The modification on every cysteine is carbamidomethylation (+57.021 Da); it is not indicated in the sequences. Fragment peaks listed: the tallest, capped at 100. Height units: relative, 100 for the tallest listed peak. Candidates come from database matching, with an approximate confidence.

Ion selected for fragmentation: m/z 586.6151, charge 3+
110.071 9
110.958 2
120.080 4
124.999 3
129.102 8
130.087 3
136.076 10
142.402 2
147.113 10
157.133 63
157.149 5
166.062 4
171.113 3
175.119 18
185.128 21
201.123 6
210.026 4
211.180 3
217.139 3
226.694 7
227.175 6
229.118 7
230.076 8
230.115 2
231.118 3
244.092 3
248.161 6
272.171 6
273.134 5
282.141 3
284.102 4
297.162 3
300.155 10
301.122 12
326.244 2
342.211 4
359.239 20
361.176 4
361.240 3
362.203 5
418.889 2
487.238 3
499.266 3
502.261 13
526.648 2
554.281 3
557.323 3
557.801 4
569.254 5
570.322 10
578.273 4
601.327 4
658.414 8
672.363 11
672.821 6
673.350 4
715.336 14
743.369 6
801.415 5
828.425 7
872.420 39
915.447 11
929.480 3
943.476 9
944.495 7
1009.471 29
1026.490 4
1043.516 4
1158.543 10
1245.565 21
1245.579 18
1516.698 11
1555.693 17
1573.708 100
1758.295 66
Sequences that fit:
* ALGGDVSDQSLESHSQK (99%)
Modified residues: none; Molecular formula: C71H116N22O30; Calculated monoisotopic mass: 1756.8228 Da; Bond coverage: 12 of 16; Order not fixed by the main ion series: A1-L2, G4-D5, E12-S13, S15-Q16
Identified fragments: 1573.71 [y15], 157.13 [a2], 1245.57 [y11], 185.13 [b2], 1555.69 [y15-18], 715.34 [b8], 1516.70 [y14], 915.45 [y8], 1158.54 [y10], 147.11 [y1], 110.07 [Imm-H], 230.08 [internal GGD], 129.10 [y1-18], 828.43 [y7], 201.12 [internal SL], 672.82 [y12^2], 362.20 [y3], 1026.49 [b11-17], 1043.52 [b11], 130.09 [y1-17], 171.11 [internal LG], 499.27 [y4], 244.09 [internal DQ]

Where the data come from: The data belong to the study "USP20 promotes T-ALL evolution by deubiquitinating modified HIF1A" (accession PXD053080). This one is from Homo sapiens. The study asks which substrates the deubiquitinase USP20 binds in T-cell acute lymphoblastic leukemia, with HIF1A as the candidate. NP-40 lysis of USP20-Flag-overexpressing cells; anti-Flag or IgG immunoprecipitation with Protein A/G beads; tryptic digestion; nanoLC (EASY-nLC 1200, 25 cm C18, 90 min gradient) on an Orbitrap Exploris 480 with DDA HCD; MaxQuant search. The sample: material: cell lysate immunoprecipitate; genotype: USP20-Flag overexpression; treatment: anti-Flag (USP20-Flag) pull-down. The proteins had been digested by trypsin. Spectrometer: Orbitrap Exploris 480. Fragments with a clear isotope pattern were recalculated as singly charged ions.